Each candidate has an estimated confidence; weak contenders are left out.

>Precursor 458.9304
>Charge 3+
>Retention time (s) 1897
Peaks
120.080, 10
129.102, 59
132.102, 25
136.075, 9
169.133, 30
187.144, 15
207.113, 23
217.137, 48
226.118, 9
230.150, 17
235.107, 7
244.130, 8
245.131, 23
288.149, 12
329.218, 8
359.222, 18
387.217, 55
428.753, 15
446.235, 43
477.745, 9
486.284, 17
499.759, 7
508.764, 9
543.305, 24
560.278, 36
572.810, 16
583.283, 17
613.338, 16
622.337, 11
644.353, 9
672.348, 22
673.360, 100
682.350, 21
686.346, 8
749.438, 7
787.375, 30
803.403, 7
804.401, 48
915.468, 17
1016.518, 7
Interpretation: RMVVGEDKTKVL
Certainty: confident
Modifications: none
Molecular formula: C59H107N17O18S
Monoisotopic mass: 1373.7701 Da
Precursor error: -0.5 ppm
Protein match: Phosphatidate cytidylyltransferase, mitochondrial (TAMM41, Q96BW9)
Protein positions: 191-202
Observed mass: 1373.769 Da
Stretches of unproven order: R1-M2
Identified fragments:
y1: 132.102
b2: 288.149
b3: 387.217
b4: 486.284
b5: 543.305
b6: 672.348
b7: 787.375
b8: 915.468
b9: 1016.518
b9²⁺: 508.764
b10²⁺: 572.810
b9-H2O²⁺: 499.759
b11-H2O²⁺: 613.338
a3: 359.222
a6: 644.353
int(TKV): 329.218

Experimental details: Organism(s): Homo sapiens. Peptides were produced with chymotrypsin as the protease. The measurements used Orbitrap Eclipse as the mass spectrometer and HCD for fragmentation.